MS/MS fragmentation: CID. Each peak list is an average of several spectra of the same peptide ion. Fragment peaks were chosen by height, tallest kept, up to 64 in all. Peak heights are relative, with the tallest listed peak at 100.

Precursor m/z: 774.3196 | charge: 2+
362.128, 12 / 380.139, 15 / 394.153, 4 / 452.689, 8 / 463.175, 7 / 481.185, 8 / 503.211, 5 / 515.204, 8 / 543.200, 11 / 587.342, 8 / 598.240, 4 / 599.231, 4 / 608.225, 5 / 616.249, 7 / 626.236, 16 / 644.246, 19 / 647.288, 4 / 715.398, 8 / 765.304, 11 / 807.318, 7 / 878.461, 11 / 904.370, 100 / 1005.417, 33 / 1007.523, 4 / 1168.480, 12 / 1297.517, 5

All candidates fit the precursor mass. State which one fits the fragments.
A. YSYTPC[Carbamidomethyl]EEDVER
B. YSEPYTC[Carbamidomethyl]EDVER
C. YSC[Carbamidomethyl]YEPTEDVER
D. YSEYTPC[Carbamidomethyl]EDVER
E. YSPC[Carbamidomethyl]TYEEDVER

D fits best.

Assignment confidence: 0.99
Fragment annotation:
362.13  b3-H2O
380.14  b3
394.15  internal-EYT
452.69  y7 2+
481.19  internal-SEYT
503.21  y8 2+
515.20  a4
543.20  b4
616.25  a5
626.24  b5-H2O
644.25  b5
647.29  y5
765.30  precursor-H2O 2+
807.32  y6
904.37  y7
1005.42  y8
1168.48  y9
1297.52  y10